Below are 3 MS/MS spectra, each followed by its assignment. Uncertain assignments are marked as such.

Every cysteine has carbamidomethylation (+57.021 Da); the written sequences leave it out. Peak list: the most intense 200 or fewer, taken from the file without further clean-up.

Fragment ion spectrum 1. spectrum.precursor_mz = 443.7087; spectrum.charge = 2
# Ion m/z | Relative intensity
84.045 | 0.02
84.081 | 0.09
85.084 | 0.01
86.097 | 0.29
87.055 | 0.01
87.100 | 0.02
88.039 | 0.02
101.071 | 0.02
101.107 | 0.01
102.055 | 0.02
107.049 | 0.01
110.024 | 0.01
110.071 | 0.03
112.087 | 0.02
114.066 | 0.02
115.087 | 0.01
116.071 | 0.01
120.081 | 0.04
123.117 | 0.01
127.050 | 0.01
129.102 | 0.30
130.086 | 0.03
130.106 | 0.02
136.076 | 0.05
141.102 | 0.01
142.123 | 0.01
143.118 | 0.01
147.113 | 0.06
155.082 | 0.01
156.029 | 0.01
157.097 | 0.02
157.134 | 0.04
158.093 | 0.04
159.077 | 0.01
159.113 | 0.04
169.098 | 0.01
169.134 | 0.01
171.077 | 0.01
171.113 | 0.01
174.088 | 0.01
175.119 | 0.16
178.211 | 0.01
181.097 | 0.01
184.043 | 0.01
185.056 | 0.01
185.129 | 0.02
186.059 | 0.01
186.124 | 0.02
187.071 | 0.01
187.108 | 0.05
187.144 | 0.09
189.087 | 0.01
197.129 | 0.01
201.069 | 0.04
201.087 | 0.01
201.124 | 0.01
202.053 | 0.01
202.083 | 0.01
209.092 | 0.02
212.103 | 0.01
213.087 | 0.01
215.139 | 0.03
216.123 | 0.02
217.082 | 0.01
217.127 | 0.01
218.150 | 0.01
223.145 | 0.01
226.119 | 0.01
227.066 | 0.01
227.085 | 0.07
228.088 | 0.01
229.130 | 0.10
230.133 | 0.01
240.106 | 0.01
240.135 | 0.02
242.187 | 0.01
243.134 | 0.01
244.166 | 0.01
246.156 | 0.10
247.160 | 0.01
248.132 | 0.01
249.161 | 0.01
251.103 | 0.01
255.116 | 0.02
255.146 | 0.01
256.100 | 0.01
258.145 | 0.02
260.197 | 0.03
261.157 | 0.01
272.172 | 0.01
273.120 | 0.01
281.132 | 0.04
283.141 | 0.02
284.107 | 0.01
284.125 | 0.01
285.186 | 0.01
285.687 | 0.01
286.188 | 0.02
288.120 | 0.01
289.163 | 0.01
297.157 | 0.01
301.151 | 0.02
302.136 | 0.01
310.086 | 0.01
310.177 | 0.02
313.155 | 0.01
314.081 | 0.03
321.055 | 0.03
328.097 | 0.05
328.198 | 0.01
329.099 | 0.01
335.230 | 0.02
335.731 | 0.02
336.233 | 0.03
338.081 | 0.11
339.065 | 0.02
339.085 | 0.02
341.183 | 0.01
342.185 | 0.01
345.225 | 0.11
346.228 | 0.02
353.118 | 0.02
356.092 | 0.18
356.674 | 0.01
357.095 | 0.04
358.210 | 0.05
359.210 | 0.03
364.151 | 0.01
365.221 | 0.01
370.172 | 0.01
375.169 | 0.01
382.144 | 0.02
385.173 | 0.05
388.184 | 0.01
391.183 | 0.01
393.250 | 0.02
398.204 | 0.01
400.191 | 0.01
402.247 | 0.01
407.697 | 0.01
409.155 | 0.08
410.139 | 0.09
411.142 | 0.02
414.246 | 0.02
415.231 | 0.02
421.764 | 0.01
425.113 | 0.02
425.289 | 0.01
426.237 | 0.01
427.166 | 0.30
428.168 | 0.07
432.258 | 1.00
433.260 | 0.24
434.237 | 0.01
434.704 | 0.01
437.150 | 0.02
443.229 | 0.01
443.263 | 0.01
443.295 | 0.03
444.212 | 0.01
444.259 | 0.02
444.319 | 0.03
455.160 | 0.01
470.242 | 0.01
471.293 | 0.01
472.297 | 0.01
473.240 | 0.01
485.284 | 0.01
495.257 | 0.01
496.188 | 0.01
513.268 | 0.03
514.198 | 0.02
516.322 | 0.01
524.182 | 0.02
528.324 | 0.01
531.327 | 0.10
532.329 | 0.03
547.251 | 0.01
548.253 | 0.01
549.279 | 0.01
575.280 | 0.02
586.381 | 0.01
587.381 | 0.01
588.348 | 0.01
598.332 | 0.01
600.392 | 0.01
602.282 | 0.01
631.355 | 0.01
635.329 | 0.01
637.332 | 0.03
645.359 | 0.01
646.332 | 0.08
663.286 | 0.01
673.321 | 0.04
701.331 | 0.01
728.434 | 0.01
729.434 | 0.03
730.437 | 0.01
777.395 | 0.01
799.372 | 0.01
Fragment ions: y1 = 175.119, y3 = 345.225, y4 = 432.258, y7 = 799.372, y7 2+ = 400.191, y1-NH3 = 158.093, y3-NH3 = 328.198, y4-H2O = 414.246, y4-NH3 = 415.231, y7-H2O 2+ = 391.183, precursor-H2O 2+ = 434.704, internal SLG-H2O = 240.135, internal SLG = 258.145, internal S[Phospho]SLS = 455.160, imm L/I = 86.097, imm R-NH3 = 112.087, imm L/I M+1 = 87.100, y3 M+1 = 346.228, y4 M+1 = 433.260
Possible sequences:
#1 SS[Phospho]SLSLGR: 70%
#2 SSS[Phospho]LSLGR: 20%
#3 S[Phospho]SSLSLGR: 10%

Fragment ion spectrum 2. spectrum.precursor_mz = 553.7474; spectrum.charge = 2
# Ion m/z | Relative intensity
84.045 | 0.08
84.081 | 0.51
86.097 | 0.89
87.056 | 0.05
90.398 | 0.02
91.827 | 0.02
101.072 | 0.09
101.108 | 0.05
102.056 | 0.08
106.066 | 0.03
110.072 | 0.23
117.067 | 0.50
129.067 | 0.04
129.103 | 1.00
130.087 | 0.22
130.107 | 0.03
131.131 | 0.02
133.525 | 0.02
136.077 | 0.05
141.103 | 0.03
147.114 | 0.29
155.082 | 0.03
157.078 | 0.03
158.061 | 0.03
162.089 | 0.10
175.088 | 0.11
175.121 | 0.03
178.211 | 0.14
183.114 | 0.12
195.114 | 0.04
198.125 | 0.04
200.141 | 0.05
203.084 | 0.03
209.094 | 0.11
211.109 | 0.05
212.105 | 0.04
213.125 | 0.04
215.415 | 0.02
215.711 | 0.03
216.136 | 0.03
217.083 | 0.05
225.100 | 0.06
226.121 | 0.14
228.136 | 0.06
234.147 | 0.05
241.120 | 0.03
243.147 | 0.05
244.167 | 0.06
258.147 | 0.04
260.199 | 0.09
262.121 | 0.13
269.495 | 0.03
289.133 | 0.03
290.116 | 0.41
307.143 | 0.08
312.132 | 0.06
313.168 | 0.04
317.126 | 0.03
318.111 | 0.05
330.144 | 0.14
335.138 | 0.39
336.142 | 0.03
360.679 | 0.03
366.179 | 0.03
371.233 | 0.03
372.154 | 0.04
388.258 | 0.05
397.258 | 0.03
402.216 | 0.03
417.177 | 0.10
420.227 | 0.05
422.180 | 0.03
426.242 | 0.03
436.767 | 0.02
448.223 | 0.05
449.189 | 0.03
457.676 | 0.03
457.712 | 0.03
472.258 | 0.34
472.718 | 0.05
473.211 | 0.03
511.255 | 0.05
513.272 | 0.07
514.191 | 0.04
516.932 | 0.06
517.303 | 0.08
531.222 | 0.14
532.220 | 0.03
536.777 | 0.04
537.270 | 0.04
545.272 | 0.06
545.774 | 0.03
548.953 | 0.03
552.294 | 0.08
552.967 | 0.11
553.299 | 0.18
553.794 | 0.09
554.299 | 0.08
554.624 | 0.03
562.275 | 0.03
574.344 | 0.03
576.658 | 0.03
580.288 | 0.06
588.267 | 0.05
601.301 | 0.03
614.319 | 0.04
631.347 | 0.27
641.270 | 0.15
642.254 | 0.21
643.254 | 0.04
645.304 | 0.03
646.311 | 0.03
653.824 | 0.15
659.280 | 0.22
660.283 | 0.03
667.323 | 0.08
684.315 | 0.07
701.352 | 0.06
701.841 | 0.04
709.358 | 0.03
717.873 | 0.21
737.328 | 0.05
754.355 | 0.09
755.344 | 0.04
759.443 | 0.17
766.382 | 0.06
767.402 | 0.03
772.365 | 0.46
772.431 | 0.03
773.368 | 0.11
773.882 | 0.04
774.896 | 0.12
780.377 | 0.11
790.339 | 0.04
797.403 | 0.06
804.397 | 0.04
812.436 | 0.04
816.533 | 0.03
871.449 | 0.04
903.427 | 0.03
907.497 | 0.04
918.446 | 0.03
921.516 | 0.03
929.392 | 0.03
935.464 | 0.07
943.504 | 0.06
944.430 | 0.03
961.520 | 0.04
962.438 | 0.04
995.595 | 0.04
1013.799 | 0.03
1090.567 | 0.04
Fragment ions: no assignments
Possible sequences: no peptide assigned

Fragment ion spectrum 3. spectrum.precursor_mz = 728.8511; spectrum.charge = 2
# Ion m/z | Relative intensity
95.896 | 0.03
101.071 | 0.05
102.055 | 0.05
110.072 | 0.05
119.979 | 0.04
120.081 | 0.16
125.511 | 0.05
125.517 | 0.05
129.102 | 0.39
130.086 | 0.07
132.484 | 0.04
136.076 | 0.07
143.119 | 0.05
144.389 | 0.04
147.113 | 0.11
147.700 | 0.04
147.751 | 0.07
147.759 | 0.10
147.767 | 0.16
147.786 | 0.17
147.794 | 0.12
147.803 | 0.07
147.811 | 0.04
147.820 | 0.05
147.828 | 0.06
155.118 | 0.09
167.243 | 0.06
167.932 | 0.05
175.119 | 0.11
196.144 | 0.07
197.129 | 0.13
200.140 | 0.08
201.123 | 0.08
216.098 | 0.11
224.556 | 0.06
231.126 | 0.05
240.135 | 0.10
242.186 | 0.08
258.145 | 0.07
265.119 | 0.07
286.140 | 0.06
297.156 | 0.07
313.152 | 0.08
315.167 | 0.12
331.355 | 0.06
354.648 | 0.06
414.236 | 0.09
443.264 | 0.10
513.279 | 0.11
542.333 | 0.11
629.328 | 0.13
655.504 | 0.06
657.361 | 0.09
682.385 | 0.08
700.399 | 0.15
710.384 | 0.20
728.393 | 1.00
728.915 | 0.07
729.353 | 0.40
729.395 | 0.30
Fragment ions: no assignments
Possible sequences: unassigned

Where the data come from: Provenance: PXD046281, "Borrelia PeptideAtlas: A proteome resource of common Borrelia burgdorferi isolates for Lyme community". The sample is from Borreliella burgdorferi. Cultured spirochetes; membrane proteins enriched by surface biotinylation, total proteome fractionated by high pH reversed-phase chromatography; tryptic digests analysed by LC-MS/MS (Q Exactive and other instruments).